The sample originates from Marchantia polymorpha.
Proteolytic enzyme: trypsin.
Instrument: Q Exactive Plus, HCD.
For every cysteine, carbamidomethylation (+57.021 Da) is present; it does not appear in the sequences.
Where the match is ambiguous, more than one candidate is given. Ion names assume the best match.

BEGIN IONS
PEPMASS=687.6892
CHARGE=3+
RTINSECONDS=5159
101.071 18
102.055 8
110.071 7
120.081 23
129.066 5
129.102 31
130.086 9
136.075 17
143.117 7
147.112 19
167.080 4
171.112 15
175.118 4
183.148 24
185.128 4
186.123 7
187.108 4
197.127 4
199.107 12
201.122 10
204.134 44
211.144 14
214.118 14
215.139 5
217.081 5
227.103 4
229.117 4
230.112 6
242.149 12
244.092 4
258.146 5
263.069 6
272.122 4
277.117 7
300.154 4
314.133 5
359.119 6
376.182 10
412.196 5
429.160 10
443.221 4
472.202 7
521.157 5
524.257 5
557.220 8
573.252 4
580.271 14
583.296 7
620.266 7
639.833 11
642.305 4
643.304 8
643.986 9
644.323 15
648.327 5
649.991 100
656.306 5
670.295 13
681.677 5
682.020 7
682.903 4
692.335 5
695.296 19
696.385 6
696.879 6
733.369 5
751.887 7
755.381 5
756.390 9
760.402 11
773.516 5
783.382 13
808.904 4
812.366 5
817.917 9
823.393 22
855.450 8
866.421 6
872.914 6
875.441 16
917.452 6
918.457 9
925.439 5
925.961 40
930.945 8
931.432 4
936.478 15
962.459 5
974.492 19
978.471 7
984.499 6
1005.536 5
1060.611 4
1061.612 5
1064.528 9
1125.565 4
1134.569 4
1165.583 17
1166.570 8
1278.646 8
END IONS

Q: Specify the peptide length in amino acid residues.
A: The peptide has 19 residues.

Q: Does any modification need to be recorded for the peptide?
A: Nope.

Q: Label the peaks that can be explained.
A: imm. Q 101.071; imm. F 120.081; y1-H2O 129.102; y1-NH3 130.086; y1 147.112; int(PT-CO) 171.112; a2 183.148; y2-H2O 186.123; y2-NH3 187.108; int(LT-H2O) 197.127; int(PT) 199.107; y2 204.134; b2 211.144; int(LT) 215.139; int(TD) 217.081; int(TQ) 230.112; int(QL) 242.149; int(DQ) 244.092; int(PTD) 314.133; int(DDQ) 359.119; y4 376.182; y8++ 412.196; int(PTDD) 429.160; int(DDQL) 472.202; y10-NH3++ 524.257; int(PTDDQ) 557.220; y6 580.271; y11++ 583.296; y12++ 639.833; a6 642.305; y18+++ 649.991; b6 670.295; parent-H2O+++ 681.677; parent-NH3+++ 682.020; y7 695.296; y13++ 696.385; y14-NH3++ 751.887; y14++ 760.402; b7 783.382; y15-H2O++ 808.904; y15++ 817.917; y8 823.393; y16-H2O++ 866.421; y16++ 875.441; y17-NH3++ 917.452; y9-H2O 918.457; y17++ 925.961; y9 936.478; y18++ 974.492; y10 1064.528; b10 1125.565; y11 1165.583; y12 1278.646

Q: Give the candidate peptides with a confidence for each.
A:
  LPTDDQLLTQIKDGFGDGK - 99%